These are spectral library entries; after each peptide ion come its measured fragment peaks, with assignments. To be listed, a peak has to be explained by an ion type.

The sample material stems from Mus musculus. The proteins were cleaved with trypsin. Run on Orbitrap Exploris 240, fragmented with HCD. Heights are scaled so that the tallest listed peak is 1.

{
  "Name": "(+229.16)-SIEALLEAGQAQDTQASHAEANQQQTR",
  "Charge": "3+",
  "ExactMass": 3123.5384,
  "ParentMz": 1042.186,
  "data": [[110.07,0.28,"immonium H"],[175.12,0.18,"y1"],[186.09,0.09,"internal GQ"],[230.17,0.23,"intact tag"],[243.13,0.09,"internal IE"],[257.12,0.12,"internal QQ"],[317.20,0.13,"b1"],[430.29,0.15,"b2"],[532.28,0.11,"y4"],[559.33,0.34,"b3"],[591.78,0.15,"y10++"],[630.37,0.64,"b4"],[660.34,0.10,"y5"],[715.46,0.08,"a5"],[743.45,1.00,"b5"],[774.38,0.19,"y6"],[845.42,0.40,"y7"],[856.53,0.63,"b6"],[974.46,0.45,"y8"],[985.58,0.69,"b7"],[1036.51,0.10,"precursor-NH3+++"],[1045.50,0.67,"y9"],[1056.61,0.39,"b8"],[1113.63,0.27,"b9"],[1182.56,0.36,"y10"],[1241.69,0.19,"b10"],[1269.59,0.40,"y11"],[1312.73,0.14,"b11"],[1340.63,0.27,"y12"],[1468.69,0.10,"y13"],[1569.74,0.15,"y14"],[1684.76,0.14,"y15"]]
}
Probability: 99%

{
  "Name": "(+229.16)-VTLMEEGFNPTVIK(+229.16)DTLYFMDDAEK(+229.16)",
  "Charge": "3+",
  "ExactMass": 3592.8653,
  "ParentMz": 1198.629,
  "data": [[120.08,0.17,"immonium F"],[230.17,1.00,"intact tag"],[301.24,0.26,"a1"],[329.24,0.40,"b1"],[376.28,0.42,"y1"],[430.29,0.34,"b2"],[505.32,0.15,"y2"],[515.38,0.09,"a3"],[543.37,0.41,"b3"],[576.35,0.69,"y3"],[674.41,0.36,"b4"],[691.38,0.35,"y4"],[803.45,0.36,"b5"],[806.41,0.13,"y5"],[904.50,0.08,"a6"],[932.50,0.30,"b6"],[937.45,0.17,"y6"],[967.50,0.10,"y12++"],[968.01,0.13,"y12++ 13C"],[989.52,0.24,"b7"],[1067.08,0.15,"b15++"],[1067.59,0.26,"b15++ 13C"],[1084.51,0.22,"y7"],[1108.60,0.11,"b16-H2O++"],[1117.61,0.09,"b16++"],[1136.58,0.25,"b8"],[1172.63,0.12,"y16++"],[1192.96,0.09,"precursor-NH3+++"],[1247.58,0.20,"y8"],[1250.63,0.42,"b9"],[1461.71,0.16,"y10"],[1576.74,0.17,"y11"]]
}
Probability: 99%

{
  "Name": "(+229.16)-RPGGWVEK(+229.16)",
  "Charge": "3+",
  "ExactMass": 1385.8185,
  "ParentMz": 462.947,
  "data": [[159.09,0.54,"immonium W"],[193.64,0.14,"b1++"],[230.17,0.45,"intact tag"],[299.19,0.12,"b4++"],[376.28,0.50,"y1"],[386.27,0.11,"b1"],[392.23,0.19,"b5++"],[487.31,0.12,"y2-H2O"],[492.28,0.10,"y7-H2O++"],[505.32,1.00,"y2"],[506.28,0.18,"b7++"],[523.32,0.09,"b3-NH3"],[580.34,0.61,"b4-NH3"],[597.36,0.10,"b4"],[604.39,0.46,"y3"],[755.45,0.09,"a5"],[766.42,0.40,"b5-NH3"],[783.45,0.08,"b5"],[1001.56,0.09,"y7"],[1011.56,0.10,"b7"]]
}
Probability: 99%